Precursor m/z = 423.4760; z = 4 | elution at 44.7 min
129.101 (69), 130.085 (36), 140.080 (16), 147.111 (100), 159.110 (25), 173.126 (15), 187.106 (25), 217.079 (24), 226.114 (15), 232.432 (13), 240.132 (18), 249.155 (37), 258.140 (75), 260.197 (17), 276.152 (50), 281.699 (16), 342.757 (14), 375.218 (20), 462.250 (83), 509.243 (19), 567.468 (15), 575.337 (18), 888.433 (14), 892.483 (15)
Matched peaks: 147.11 = y1 +K, 276.15 = y2 +E, 375.22 = y3 +V, 462.25 = y4 +S, 575.34 = y5 +I, 129.10 = b2++ +KK, 888.43 = b8, 509.24 = b9++ +E, 130.09 = y1-NH3, 258.14 = y2-H2O, 159.11 = int. SV-CO, 187.11 = int. SV, 217.08 = int. TD
Shortlist: {"KKTDAQSEEVISVEK": "50%", "KKTDAQSEEVLSVEK": "50%"}
Observed mass: 1689.875 Da

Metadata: Sample details: organism: Nicotiana benthamiana. Protease used: trypsin. For these measurements the instrument was Orbitrap Exploris 480 and fragmentation was done by HCD.